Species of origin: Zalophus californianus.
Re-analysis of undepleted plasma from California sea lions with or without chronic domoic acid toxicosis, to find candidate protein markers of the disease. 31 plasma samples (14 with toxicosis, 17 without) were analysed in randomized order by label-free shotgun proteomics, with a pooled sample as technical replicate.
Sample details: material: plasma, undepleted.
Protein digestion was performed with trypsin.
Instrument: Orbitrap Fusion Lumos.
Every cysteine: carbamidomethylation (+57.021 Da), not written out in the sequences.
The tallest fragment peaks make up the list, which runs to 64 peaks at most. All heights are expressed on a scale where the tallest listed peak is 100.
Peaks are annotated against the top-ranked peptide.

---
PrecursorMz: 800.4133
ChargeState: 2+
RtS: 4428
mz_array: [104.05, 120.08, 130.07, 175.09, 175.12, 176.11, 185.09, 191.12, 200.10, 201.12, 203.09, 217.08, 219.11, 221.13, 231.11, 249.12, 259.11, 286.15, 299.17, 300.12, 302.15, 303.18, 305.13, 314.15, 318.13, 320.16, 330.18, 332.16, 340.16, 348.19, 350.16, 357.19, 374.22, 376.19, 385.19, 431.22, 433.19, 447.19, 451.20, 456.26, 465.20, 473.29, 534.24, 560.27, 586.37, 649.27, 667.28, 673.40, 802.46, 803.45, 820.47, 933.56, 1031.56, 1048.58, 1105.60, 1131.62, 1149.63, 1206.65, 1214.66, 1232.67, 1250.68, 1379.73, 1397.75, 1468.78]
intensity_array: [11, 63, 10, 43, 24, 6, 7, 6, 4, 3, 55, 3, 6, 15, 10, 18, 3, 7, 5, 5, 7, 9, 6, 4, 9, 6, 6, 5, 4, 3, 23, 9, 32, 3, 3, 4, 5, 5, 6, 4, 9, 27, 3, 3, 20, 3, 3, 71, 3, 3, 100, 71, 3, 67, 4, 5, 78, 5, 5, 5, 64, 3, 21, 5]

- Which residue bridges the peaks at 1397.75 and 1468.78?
  Difference 71.03, in line with alanine (A) (residue mass 71.04).

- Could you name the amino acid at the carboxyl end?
  The residue is arginine (R).

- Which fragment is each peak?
  104.05  imm(M)
120.08  imm(F)
175.09  a2
175.12  y1
191.12  int AF-CO
200.10  int AQ
201.12  int SL
203.09  b2
217.08  int TD
219.11  int AF
221.13  int FT-CO
231.11  int FT-H2O
249.12  int FT
286.15  y2-NH3
299.17  int VAQ
300.12  int TTD-H2O
302.15  int AFT-H2O
303.18  y2
318.13  int TTD
320.16  int AFT
348.19  int LFS
350.16  b3
357.19  y3-NH3
374.22  y3
376.19  int DLF
431.22  int TTDL
433.19  b4-H2O
451.20  b4
456.26  y4-NH3
465.20  int FTTD
473.29  y4
534.24  b5-H2O
586.37  y5
649.27  b6-H2O
667.28  b6
673.40  y6
802.46  y7-H2O
803.45  y7-NH3
820.47  y7
933.56  y8
1031.56  y9-NH3
1048.58  y9
1131.62  y10-H2O
1149.63  y10
1232.67  y11-H2O
1250.68  y11
1379.73  y12-H2O
1397.75  y12
1468.78  y13

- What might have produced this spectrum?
  MAFTTDLFSLVAQR
Reliability: very high

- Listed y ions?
  y1, y2, y3, y4, y5, y6, y7, y8, y9, y10, y11, y12 and y13.

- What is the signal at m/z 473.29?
  Assignment for m/z 473.29: y4, i.e. the last 4 residues (VAQR), charge 1+.